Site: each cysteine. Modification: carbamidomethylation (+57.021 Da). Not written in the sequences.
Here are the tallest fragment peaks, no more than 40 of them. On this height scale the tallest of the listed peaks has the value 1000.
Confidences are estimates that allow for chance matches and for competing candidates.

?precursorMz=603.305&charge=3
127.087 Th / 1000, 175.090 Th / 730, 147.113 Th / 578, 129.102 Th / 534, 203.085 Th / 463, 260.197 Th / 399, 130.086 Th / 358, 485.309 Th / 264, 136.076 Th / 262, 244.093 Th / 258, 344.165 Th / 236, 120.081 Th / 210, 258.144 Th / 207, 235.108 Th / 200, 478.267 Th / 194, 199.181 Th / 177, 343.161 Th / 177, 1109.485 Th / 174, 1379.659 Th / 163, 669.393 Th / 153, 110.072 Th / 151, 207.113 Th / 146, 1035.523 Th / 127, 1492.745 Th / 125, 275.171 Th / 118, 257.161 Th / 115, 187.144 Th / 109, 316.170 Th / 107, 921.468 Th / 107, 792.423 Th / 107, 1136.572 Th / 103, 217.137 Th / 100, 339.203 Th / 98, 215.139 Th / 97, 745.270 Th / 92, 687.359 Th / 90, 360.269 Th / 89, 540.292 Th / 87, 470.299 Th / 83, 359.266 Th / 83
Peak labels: 175.090 is a2, 147.113 is y1, 129.102 is y1-H2O, 203.085 is b2, 130.086 is y1-NH3, 485.309 is y4, 244.093 is int(DQ), 258.144 is y2-NH3, 1379.659 is y12, 669.393 is y6, 110.072 is immonium H, 1035.523 is y9, 1492.745 is y13, 275.171 is y2, 257.161 is y2-H2O, 316.170 is b3, 1136.572 is y10, 339.203 is int(PLQ)
Top candidate: AMLLDQTHDNPSPLQK
P(correct): 99%
Modified residues: none; Molecular formula: C77H126N22O26S; Calculated mass: 1806.8934 Da; Share of listed intensity explained: 52%; Neutral mass: 1806.893 Da; Peptide ends: one end was not made by the enzyme; Residues whose order the peaks leave open: A1-M2, D5-Q6, H8-N10, P11-S12, P13-L14

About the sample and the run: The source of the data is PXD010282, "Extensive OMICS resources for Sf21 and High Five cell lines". The study's record names Spodoptera frugiperda and Trichoplusia ni. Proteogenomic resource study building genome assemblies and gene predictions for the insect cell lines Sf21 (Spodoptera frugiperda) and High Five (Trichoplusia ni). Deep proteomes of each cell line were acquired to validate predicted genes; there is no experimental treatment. Recorded for this sample: strain: Sf21; material: cells; extract: tryptic peptides, high pH reversed-phase prefractionated; method: MaxQuant Andromeda peak list, HCD FTMS. Digestion was done with trypsin. Note that fragments of known charge are reported as if singly charged.